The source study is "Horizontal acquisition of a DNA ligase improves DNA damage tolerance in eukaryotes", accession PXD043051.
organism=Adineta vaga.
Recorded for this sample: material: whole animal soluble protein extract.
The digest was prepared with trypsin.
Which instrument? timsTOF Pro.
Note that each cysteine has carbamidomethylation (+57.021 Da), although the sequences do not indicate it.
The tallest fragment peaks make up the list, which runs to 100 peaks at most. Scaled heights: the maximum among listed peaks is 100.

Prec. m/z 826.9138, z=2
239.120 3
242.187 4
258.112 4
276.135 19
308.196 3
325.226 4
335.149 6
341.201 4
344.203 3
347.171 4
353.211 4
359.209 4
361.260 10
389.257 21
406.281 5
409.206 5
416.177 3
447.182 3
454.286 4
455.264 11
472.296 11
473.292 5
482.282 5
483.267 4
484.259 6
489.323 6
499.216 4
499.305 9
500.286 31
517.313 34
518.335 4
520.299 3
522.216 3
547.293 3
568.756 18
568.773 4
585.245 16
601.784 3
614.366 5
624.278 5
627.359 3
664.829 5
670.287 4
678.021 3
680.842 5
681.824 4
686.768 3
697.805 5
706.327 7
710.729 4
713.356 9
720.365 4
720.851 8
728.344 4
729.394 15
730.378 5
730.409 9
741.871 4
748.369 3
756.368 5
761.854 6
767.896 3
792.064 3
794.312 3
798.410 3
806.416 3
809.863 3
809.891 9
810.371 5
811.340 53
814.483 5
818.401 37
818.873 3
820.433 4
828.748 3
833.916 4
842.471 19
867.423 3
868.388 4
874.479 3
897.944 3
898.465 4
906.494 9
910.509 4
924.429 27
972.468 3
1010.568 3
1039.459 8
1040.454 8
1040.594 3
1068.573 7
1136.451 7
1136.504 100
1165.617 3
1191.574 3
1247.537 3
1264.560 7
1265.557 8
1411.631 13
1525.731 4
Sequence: KIFQPDLPESYCR (near certain)
Elemental formula: C74H113N19O22S
Calculated mass: 1651.8028 Da
Error: +6.2 ppm
Share of listed intensity explained: 61%
Bonds covered: 8 of 12
Precursor neutral mass: 1651.813 Da
Stretches of unproven order: K1-I2, P8-E9, S10-Y11, C12-R13
Annotation: b2 242.187, internal FQ 276.135, y2 335.149, a3 361.260, b3 389.257, b4-H2O 499.305, b4-NH3 500.286, b4 517.313, y9²⁺ 568.756, y4 585.245, b5 614.366, y10-NH3²⁺ 624.278, y11-NH3²⁺ 697.805, b6 729.394, y6-NH3 794.312, y6 811.340, a7 814.483, precursor-NH3²⁺ 818.401, b7 842.471, y7 924.429, y8 1039.459, y8 13C 1040.454, b9 1068.573, y9 1136.504, y10-NH3 1247.537, y10 1264.560, y10 13C 1265.557, y11 1411.631